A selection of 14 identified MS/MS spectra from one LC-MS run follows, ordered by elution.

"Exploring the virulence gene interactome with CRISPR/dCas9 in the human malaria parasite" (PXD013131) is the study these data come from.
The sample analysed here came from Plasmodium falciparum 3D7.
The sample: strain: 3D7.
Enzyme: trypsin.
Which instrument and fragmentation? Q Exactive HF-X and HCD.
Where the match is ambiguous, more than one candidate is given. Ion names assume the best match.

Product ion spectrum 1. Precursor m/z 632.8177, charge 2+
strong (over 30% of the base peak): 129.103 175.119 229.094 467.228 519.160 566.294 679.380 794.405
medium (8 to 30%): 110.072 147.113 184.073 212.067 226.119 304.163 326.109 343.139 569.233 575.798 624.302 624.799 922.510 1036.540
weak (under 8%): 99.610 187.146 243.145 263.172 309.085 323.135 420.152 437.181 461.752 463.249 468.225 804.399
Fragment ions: {"y1": 175.119, "b2-NH3": 212.067, "b2": 229.094, "internal NK": 243.145, "y2": 304.163, "b3-NH3": 326.109, "b3": 343.139, "y7^2": 461.752, "y3": 467.228, "y4": 566.294, "b5-NH3": 569.233, "y9^2": 575.798, "precursor-NH3^2": 624.302, "precursor-NH3^2 iso1": 624.799, "y5": 679.380, "y6": 794.405, "y7": 922.510, "y8": 1036.540}
Call: NNNKDIVYER
Probability: 99%
Monoisotopic mass: 1263.6208 Da
Intensity explained: 63%
Taxon: Plasmodium falciparum

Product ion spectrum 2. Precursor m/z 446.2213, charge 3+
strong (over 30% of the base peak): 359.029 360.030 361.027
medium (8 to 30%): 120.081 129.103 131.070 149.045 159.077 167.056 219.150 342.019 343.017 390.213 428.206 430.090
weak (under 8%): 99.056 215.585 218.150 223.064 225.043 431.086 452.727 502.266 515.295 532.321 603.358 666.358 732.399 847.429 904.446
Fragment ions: {"immonium F": 120.081, "a2": 159.077, "y8^2": 452.727, "y9^2": 502.266, "y4-NH3": 515.295, "y4": 532.321, "y5": 603.358, "y6": 732.399, "y7": 847.429, "y8": 904.446}
Call: DAFVGDEAQTKR
Probability: 90%
Monoisotopic mass: 1335.6419 Da
Intensity explained: 14%
Taxon: Plasmodium falciparum

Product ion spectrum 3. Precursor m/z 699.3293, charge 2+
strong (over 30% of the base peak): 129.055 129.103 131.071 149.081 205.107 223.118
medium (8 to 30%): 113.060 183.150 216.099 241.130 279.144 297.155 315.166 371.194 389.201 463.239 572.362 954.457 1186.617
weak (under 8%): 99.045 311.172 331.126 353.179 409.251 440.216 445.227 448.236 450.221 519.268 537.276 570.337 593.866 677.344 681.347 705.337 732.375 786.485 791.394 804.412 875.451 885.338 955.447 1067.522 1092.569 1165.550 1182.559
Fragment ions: {"y1-H2O": 129.103, "b2": 216.099, "b3": 331.126, "y4": 450.221, "y6": 677.344, "y7": 791.394, "y8": 954.457, "y10-NH3": 1165.550, "y10": 1182.559}
Call: NTDIYNNISSEK
Probability: 90%
Monoisotopic mass: 1396.6470 Da
Intensity explained: 14%
Taxon: Plasmodium falciparum

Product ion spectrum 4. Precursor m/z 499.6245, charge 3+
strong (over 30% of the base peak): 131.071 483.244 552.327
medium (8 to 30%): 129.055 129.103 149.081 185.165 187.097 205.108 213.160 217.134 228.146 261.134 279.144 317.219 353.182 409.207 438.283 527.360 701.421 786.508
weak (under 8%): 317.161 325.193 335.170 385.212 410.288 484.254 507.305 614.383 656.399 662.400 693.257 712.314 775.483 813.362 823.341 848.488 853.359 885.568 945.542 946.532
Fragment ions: {"y1-H2O": 129.103, "b2": 228.146, "y3": 317.219, "internal SSPI": 385.212, "a4": 410.288, "b4": 438.283, "y5": 527.360, "b5": 552.327, "y6": 614.383, "y7": 701.421, "y8": 848.488, "y9": 945.542}
Call: RAPLNPFSSPILGK
Probability: 99%
Monoisotopic mass: 1495.8511 Da
Intensity explained: 24%
Taxon: Plasmodium falciparum

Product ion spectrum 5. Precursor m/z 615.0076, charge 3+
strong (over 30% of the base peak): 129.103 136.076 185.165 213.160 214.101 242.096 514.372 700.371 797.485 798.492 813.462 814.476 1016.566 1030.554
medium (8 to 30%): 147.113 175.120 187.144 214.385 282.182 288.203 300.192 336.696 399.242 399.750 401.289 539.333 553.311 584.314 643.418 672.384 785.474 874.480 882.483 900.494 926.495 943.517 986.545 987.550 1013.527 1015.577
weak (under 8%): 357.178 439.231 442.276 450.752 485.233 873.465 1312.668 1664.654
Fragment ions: {"y1": 175.120, "y2": 288.203, "b3": 399.242, "y3": 401.289, "b8^2": 450.752, "y4": 514.372, "b5": 553.311, "y5": 643.418, "a6": 672.384, "b6": 700.371, "b7": 813.462, "y7": 814.476, "b8-H2O": 882.483, "b8": 900.494, "y8-NH3": 926.495, "y8": 943.517, "y9-NH3": 1013.527, "y9": 1030.554}
Call: LREPGFISENGEIILR
Probability: 99%
Monoisotopic mass: 1841.9999 Da
Intensity explained: 44%
Taxon: Plasmodium falciparum

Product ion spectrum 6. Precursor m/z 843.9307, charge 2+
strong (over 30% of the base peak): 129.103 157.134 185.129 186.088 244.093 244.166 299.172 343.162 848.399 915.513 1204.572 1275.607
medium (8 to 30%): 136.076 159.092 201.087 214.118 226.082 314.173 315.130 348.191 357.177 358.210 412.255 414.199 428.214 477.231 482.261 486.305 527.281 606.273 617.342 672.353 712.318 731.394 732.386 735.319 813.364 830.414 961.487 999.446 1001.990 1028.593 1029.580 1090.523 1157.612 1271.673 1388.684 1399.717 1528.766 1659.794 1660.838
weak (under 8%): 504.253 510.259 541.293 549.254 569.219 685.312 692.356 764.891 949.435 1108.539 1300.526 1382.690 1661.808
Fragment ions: {"y1-H2O": 129.103, "b2": 186.088, "b3": 299.172, "internal ANE": 315.130, "y3": 348.191, "internal NEI": 357.177, "b4": 412.255, "y4": 477.231, "y5": 606.273, "y6": 735.319, "y7": 848.399, "y8": 961.487, "y9": 1090.523, "y10": 1204.572, "y11": 1275.607, "y12": 1388.684}
Call: ANLLANEIIEEENSK
Probability: 99%
Monoisotopic mass: 1685.8472 Da
Intensity explained: 37%
Taxon: Plasmodium falciparum
Probably mixed in: LAENVNEVMEQNELALNMKNPK (3+), giving b2 185.129, y2 244.166, b3 314.173, y3 358.210, b4 428.214, y4 486.305, b5 527.281, y5 617.342, y8 915.513, y9 1028.593, y11 1271.673

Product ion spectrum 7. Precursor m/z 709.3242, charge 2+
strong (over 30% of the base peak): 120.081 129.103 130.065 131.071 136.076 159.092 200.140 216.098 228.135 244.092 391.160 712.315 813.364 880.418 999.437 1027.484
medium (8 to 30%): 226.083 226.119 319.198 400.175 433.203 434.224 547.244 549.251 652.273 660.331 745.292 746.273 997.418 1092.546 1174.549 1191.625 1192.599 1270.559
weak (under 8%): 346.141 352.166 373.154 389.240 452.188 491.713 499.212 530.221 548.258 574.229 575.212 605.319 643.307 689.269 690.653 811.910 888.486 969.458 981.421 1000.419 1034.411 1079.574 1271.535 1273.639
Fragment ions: {"immonium F": 120.081, "y1-H2O": 129.103, "immonium Y": 136.076, "a2": 216.098, "b2-H2O": 226.083, "b2": 244.092, "internal FFG": 352.166, "b3-H2O": 373.154, "b3": 391.160, "y4": 433.203, "y5-NH3": 530.221, "y5": 547.244, "y6-NH3": 643.307, "y6": 660.331, "y8": 880.418, "y9": 1027.484, "y10": 1174.549, "b11": 1271.535}
Call: NEFFGYLNGDNK
Probability: 99%
Monoisotopic mass: 1416.6310 Da
Intensity explained: 45%
Taxon: Plasmodium falciparum

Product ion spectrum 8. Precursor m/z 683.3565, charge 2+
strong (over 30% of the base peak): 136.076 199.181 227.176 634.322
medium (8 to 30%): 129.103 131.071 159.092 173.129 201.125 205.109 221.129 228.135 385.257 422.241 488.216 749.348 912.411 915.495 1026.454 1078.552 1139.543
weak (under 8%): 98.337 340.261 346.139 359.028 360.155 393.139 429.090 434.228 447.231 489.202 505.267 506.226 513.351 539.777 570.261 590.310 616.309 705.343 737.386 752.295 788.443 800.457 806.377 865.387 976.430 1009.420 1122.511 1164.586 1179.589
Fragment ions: {"y1-H2O": 129.103, "immonium Y": 136.076, "a2": 199.181, "b2": 227.176, "internal LN": 228.135, "b3": 340.261, "internal PDF": 360.155, "internal NYD": 393.139, "y3": 422.241, "internal PDFQ": 488.216, "internal LNYD": 506.226, "y5-H2O": 616.309, "y5": 634.322, "y6": 749.348, "y7": 912.411, "y8": 1026.454, "y9-NH3": 1122.511, "y9": 1139.543}
Call: LILNYDPDFQK
Probability: 99%
Monoisotopic mass: 1364.6976 Da
Intensity explained: 65%
Taxon: Plasmodium falciparum

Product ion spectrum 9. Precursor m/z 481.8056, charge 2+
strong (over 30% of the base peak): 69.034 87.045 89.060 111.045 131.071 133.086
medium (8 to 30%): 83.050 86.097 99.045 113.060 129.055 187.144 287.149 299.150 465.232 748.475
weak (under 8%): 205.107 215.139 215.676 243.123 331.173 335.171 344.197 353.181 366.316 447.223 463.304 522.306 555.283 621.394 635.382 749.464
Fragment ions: {"immonium L/I": 86.097, "a2": 187.144, "b2": 215.139, "y4": 522.306, "y5": 635.382, "y6": 748.475}
Call: TILLFTVR
Probability: 90%
Monoisotopic mass: 961.5961 Da
Intensity explained: 12%
Taxon: Plasmodium falciparum

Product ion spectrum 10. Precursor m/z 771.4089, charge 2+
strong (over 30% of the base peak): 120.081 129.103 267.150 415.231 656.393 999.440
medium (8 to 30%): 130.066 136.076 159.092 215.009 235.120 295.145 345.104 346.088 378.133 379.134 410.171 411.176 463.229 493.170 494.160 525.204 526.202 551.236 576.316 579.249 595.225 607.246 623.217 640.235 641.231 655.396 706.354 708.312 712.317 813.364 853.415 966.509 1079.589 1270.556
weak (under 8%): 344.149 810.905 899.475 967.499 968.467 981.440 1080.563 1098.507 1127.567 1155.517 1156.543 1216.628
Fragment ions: {"immonium F": 120.081, "y1-H2O": 129.103, "immonium Y": 136.076, "y5": 415.231, "b4": 463.229, "b5": 576.316, "y8": 706.354, "y9": 853.415, "y10": 966.509, "y11": 1079.589, "b10": 1127.567, "y12": 1216.628}
Call: DLPHIIFYGAPGGGK
Probability: 90%
Monoisotopic mass: 1540.8038 Da
Intensity explained: 30%
Taxon: Plasmodium falciparum

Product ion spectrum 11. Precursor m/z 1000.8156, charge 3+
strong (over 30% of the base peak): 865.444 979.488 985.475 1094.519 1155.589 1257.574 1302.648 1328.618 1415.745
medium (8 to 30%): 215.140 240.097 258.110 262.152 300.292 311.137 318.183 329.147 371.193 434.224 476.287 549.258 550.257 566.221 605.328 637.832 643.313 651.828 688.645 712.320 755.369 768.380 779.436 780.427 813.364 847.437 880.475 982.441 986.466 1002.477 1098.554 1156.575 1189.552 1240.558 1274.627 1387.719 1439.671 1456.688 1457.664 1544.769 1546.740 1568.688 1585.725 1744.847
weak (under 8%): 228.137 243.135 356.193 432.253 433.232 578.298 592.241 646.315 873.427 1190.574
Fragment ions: {"internal TL": 215.140, "b2": 228.137, "internal EQ-H2O": 240.097, "internal EL": 243.135, "internal EQ": 258.110, "y2": 262.152, "internal EQA-H2O": 311.137, "internal LGF": 318.183, "internal EQA": 329.147, "b3": 356.193, "internal IEQ": 371.193, "y7^2": 433.232, "y4": 476.287, "b10^2": 578.298, "y5": 605.328, "b11-NH3^2": 643.313, "b11^2": 651.828, "y6": 768.380, "y7-H2O": 847.437, "y7": 865.444, "y8": 979.488, "b8": 985.475, "b17-H2O^2": 1002.477, "y9": 1094.519, "b9": 1098.554, "b10": 1155.589, "b20-H2O^2": 1189.552, "y10-NH3": 1240.558, "y10": 1257.574, "b11": 1302.648, "y11": 1328.618, "b12": 1415.745, "y12-NH3": 1439.671, "y12": 1456.688, "b13": 1544.769, "y13-NH3": 1568.688, "y13": 1585.725}
Call: LNQSQREELGFIEQAYDNPYETLSR
Probability: 99%
Monoisotopic mass: 2999.4261 Da
Intensity explained: 74%
Taxon: Plasmodium falciparum

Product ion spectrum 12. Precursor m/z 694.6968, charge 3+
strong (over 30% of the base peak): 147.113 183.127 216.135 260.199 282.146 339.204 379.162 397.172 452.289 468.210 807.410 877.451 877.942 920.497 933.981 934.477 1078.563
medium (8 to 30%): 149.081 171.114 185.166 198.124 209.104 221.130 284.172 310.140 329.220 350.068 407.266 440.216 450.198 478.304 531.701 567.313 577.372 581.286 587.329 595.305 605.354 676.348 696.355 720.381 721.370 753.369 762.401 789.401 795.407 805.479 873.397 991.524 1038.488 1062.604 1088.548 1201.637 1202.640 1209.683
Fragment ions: {"y1": 147.113, "b2-H2O": 198.124, "b2": 216.135, "y2": 260.199, "b3": 329.220, "y3": 407.266, "y4": 478.304, "y5": 577.372, "y10^2": 605.354, "b13^2": 753.369, "y13^2": 762.401, "y7": 805.479, "b8": 873.397, "y15^2": 877.451, "y16^2": 933.981, "y16^2 iso1": 934.477, "y10": 1209.683}
Call: SKIDDEGQFEKDLVAFLK
Probability: 99%
Monoisotopic mass: 2081.0681 Da
Intensity explained: 38%
Taxon: Plasmodium falciparum

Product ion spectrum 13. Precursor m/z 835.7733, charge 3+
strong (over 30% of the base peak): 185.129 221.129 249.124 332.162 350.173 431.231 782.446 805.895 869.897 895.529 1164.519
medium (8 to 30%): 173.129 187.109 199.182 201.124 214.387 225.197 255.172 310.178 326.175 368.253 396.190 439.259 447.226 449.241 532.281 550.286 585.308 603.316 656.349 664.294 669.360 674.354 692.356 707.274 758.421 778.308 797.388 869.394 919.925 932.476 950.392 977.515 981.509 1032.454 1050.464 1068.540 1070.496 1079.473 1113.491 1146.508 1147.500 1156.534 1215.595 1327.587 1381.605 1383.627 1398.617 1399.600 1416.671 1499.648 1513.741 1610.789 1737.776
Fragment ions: {"b4^2": 221.129, "y2": 310.178, "b6-H2O^2": 326.175, "internal PPSN": 396.190, "b8-H2O^2": 439.259, "b6": 669.360, "b7": 782.446, "y13-NH3^2": 797.388, "y13^2": 805.895, "b8": 895.529, "b17-H2O^2": 932.476, "y7": 981.509, "y8": 1068.540, "y9": 1215.595, "y11": 1416.671, "y12": 1513.741, "y13": 1610.789}
Call: KTNPLDLLPPSNFSLDEWKYK
Probability: 99%
Monoisotopic mass: 2504.2951 Da
Intensity explained: 34%
Taxon: Plasmodium falciparum

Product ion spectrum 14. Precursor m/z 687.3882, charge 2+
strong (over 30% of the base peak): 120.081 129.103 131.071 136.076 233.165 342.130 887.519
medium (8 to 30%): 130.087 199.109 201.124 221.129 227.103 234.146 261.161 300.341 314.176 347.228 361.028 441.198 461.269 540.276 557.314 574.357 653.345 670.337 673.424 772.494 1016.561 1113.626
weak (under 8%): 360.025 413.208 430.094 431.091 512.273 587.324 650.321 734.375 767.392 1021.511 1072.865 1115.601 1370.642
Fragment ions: {"immonium F": 120.081, "y1-H2O": 129.103, "y1-NH3": 130.087, "internal PE-CO": 199.109, "internal IS": 201.124, "internal PE": 227.103, "a2": 233.165, "y2": 234.146, "b2": 261.161, "internal PED": 342.130, "y3": 347.228, "internal PEDV": 441.198, "y4": 461.269, "y10^2": 557.314, "y5": 574.357, "y6": 673.424, "y7": 772.494, "y8": 887.519, "y9": 1016.561, "y10": 1113.626}
Call: IFPEDVVINISK
Probability: 99%
Monoisotopic mass: 1372.7602 Da
Intensity explained: 70%
Taxon: Plasmodium falciparum